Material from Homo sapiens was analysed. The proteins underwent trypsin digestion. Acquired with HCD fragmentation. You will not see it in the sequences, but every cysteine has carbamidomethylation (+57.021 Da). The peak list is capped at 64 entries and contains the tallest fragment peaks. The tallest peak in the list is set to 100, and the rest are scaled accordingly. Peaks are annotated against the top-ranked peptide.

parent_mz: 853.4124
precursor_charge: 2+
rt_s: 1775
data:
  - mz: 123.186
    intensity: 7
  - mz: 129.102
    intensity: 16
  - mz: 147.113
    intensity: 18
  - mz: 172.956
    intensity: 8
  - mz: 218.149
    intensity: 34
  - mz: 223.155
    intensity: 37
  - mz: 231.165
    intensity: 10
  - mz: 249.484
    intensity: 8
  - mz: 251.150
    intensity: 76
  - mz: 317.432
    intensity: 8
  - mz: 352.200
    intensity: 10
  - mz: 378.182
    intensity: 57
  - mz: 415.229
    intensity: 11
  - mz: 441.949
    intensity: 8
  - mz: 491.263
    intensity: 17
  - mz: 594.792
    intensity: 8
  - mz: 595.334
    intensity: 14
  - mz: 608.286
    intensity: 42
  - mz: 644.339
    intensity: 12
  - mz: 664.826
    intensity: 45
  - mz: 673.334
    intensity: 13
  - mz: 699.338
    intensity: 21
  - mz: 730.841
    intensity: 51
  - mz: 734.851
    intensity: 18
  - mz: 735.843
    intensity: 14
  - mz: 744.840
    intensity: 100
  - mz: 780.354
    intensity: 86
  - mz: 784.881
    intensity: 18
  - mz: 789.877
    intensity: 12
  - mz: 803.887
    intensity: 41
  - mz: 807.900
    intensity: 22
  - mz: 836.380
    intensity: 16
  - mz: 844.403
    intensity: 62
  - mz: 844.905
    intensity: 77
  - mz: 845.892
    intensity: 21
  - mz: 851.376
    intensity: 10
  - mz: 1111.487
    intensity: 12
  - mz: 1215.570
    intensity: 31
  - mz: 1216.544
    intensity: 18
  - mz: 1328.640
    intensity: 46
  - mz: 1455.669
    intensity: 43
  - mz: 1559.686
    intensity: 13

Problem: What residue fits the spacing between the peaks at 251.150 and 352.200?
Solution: Observed difference: 101.050. Matching residue: threonine (T). Residue mass: 101.048.

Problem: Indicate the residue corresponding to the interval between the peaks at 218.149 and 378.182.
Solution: For a gap of 160.033, the match is cysteine (C) with carbamidomethylation, with residue mass 160.031.

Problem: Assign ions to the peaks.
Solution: [(129.102, "y1-H2O+"), (147.113, "y1+"), (218.149, "y2+"), (223.155, "a2+"), (251.150, "b2+"), (352.200, "b3+"), (378.182, "y3+"), (491.263, "y4+"), (595.334, "b5+"), (608.286, "b10++"), (664.826, "b11++"), (735.843, "b12-H2O++"), (744.840, "b12++"), (780.354, "b13++"), (784.881, "y13++"), (844.403, "parent-H2O++"), (844.905, "parent-NH3++"), (851.376, "y7+"), (1111.487, "y9+"), (1215.570, "b10+"), (1328.640, "b11+"), (1455.669, "y12+"), (1559.686, "b13+")]

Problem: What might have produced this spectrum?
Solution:
  HLTSRPYACELCAK (very strong)